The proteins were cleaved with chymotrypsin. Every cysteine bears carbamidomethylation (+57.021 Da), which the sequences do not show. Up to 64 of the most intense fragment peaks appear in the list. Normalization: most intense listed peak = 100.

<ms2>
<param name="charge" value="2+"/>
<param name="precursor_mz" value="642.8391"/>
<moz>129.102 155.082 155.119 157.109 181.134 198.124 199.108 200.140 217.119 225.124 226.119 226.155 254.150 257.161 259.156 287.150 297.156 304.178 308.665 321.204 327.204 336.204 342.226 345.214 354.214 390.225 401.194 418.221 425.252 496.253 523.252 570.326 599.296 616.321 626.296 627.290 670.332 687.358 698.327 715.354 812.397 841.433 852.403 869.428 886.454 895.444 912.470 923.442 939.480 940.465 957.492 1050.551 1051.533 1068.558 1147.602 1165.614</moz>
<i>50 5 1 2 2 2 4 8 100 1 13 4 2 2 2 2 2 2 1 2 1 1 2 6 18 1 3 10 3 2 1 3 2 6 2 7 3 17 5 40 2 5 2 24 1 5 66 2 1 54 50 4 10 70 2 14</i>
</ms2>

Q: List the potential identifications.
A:
* RFNPEAPGAKPT - 99%

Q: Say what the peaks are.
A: y2 (217.119), b10 (1068.558), a9 (912.470), b9 (940.465), b6 (715.354), b8 (869.428), PGAK internal (354.214), a6 (687.358), b11 (1165.614), APG internal (226.119), b10-NH3 (1051.533), b3 (418.221), AK internal (200.140), b5-NH3 (627.290), y3 (345.214), b6-NH3 (698.327), a8 (841.433), PG internal (155.082), KP internal (226.155), y2-H2O (199.108), b10-H2O (1050.551), b3-NH3 (401.194), y6 (570.326), b9-NH3 (923.442), GAK internal (257.161), b8-NH3 (852.403), APGA internal (297.156), b2 (304.178), b11-H2O (1147.602), b2-NH3 (287.150), a3 (390.225), y3-H2O (327.204), PEAPGA internal (523.252)

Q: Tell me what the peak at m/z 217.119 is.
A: That peak, m/z 217.119, is y2: the last 2 residues (PT), charge 1+.

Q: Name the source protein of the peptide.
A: Succinate dehydrogenase [ubiquinone] iron-sulfur subunit, mitochondrial (sdhb-1, Q09545), residues 60 to 71.